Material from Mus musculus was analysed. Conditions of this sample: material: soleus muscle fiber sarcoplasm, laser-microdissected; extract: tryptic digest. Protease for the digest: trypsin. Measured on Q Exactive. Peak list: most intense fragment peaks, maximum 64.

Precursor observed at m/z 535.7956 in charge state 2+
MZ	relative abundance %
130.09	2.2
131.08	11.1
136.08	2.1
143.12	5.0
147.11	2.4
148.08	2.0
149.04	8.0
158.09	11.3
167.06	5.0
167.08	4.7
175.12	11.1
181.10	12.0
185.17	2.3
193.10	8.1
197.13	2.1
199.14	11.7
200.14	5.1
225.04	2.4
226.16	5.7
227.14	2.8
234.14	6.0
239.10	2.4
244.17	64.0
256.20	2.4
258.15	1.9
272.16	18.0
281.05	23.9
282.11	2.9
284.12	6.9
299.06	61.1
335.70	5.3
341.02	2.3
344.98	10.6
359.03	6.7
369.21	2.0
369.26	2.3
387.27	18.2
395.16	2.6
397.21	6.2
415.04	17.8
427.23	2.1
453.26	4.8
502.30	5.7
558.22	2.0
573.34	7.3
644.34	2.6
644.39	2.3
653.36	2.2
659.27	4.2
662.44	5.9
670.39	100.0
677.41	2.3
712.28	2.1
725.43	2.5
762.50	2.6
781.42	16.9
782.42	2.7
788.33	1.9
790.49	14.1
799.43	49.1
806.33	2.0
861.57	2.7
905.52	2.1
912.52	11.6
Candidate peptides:
* (cam)-TLEPADIVR, probability 0.80
Precursor neutral mass: 1069.577 Da
Fragment annotation:
y1	175.12
y3	387.27
y4	502.30
y5	573.34
y6	670.39
y6++	335.70
y7	799.43
y8	912.52
b2	272.16
y1-NH3	158.09
y3-H2O	369.26
y6-NH3	653.36
y7-H2O	781.42
a1	131.08
a2	244.17
PAD internal	284.12
PADI internal	397.21